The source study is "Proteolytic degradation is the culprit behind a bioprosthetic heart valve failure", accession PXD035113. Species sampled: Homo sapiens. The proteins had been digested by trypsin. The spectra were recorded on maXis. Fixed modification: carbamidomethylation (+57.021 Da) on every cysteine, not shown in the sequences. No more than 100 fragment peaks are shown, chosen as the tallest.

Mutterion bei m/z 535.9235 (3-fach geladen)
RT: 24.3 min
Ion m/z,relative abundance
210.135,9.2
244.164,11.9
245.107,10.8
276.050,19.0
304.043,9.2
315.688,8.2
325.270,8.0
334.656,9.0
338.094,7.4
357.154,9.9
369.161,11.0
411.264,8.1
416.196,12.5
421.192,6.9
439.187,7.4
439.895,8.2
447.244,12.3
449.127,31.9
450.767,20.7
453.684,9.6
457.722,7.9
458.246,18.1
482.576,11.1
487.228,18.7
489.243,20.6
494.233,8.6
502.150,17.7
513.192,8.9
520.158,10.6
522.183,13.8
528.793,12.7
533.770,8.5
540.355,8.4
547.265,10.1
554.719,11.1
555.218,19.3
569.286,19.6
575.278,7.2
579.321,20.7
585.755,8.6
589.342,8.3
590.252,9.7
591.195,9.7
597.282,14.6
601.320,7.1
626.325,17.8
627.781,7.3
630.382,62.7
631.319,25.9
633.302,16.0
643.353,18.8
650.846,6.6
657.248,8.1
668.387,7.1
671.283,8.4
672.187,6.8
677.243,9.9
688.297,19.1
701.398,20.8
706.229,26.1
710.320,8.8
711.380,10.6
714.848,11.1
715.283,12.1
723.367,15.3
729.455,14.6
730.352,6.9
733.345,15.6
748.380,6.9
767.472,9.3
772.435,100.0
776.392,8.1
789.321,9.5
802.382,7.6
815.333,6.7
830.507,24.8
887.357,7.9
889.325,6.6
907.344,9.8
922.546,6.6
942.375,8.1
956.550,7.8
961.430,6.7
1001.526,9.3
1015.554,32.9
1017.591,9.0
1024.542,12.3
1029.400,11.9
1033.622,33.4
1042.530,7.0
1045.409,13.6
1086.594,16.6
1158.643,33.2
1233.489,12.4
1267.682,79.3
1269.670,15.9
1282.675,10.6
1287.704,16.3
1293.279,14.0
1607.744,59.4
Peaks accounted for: [(244.164, "y2"), (315.688, "y5 2+"), (701.398, "y6"), (772.435, "y7"), (450.767, "y8 2+"), (1015.554, "y9"), (1086.594, "y10"), (579.321, "y11 2+"), (643.353, "y12 2+"), (723.367, "y13 2+"), (482.576, "y13 3+"), (449.127, "b3"), (520.158, "b4"), (591.195, "b5"), (706.229, "b6"), (1267.682, "y12-H2O"), (714.848, "y13-NH3 2+"), (502.150, "b4-H2O"), (887.357, "b8-H2O"), (416.196, "internal-AACL")]
Possible sequences:
1. CCQAADKAACLLPK	99%
Mods: only the fixed ones | Elemental formula: C65H112N20O21S3 | Monoisotopic mass: 1604.7473 Da | Share of listed intensity explained: 32% | Bond coverage: 10 of 13 | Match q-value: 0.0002 | Protein match: Albumin (ALB, P02768) | Residues: 192-205 | Taxon: Homo sapiens | Order not fixed by the main ion series: C10-L12, P13-K14